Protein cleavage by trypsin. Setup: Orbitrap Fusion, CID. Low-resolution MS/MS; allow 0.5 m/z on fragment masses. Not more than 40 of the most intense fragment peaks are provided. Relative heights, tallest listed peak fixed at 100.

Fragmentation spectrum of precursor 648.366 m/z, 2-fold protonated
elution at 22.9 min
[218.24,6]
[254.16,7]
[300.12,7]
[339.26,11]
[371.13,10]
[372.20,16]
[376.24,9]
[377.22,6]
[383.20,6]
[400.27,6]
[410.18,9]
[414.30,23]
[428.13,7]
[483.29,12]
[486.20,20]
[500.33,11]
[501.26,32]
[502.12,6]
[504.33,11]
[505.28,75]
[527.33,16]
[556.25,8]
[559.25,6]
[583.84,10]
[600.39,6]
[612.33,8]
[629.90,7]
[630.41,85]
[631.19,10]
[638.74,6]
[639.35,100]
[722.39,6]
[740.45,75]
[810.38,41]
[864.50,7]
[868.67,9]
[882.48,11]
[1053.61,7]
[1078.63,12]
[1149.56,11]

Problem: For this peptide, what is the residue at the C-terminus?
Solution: K, lysine.

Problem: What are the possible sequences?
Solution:
1. ELGGAKPASAPVAK	0.98

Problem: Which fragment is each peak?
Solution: 218.24 [y2], 300.12 [b3], 339.26 [b4-H2O], 371.13 [y8²⁺], 400.27 [a5], 410.18 [b5-H2O], 414.30 [y4], 428.13 [b5], 527.33 [y12²⁺], 556.25 [b6], 583.84 [y13²⁺], 639.35 [prec-H2O²⁺], 722.39 [y8-H2O], 740.45 [y8], 864.50 [b10-H2O], 868.67 [y9], 882.48 [b10], 1053.61 [y12], 1078.63 [b12], 1149.56 [b13]

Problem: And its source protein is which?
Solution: Uncharacterized protein (AB1Y20_006965, A0AB34J1V7), residues 1694 to 1707.

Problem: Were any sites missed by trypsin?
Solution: No missed cleavages.

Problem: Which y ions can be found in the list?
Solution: y2, y4, y8, y9, y12 and y13.